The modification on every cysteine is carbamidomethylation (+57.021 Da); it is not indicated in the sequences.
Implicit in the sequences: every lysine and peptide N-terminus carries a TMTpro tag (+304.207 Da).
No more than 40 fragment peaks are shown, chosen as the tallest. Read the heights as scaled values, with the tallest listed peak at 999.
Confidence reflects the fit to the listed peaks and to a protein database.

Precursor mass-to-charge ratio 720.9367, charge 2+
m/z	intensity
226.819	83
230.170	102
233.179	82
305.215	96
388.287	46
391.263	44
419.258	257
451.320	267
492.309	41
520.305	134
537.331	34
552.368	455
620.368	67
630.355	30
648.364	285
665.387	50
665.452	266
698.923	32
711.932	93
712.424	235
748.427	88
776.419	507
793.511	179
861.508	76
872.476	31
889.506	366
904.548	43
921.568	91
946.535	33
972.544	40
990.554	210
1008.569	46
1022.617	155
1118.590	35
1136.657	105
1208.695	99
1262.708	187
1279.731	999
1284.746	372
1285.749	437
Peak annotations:
451.320: y1
552.368: y2
665.452: y3
793.511: y4
921.568: y5
1022.617: y6
419.258: b1
520.305: b2
648.364: b3
776.419: b4
889.506: b5
990.554: b6
904.548: y5-NH3
630.355: b3-H2O
872.476: b5-NH3
972.544: b6-H2O
391.263: a1
492.309: a2
620.368: a3
748.427: a4
861.508: a5
711.932: precursor-H2O^2+
712.424: precursor-NH3^2+
305.215: cleaved tag
Peptide matches:
* NTQQITK (prob. 99%)
PTMs: only the fixed ones | Molecular formula: C50[13C]14H111N13[15N]4O19 | Monoisotopic mass: 1439.8593 Da | Backbone bonds with an ion: 6 of 6 | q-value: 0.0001 | Source protein: ATP synthase gamma chain (atpG, Q6MGM6) | Location: 16-22 | Species: Bdellovibrio bacteriovorus

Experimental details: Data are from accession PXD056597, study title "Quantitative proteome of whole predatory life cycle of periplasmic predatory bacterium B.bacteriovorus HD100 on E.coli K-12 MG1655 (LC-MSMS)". The sample was prepared from Bdellovibrio bacteriovorus HD100. Recorded for this sample: strain: HD100 and K-12 MG1655; material: cell pellet; genotype: wild type; medium: Ca/HEPES buffer. Digestion protease: trypsin. Run on Orbitrap Fusion Lumos.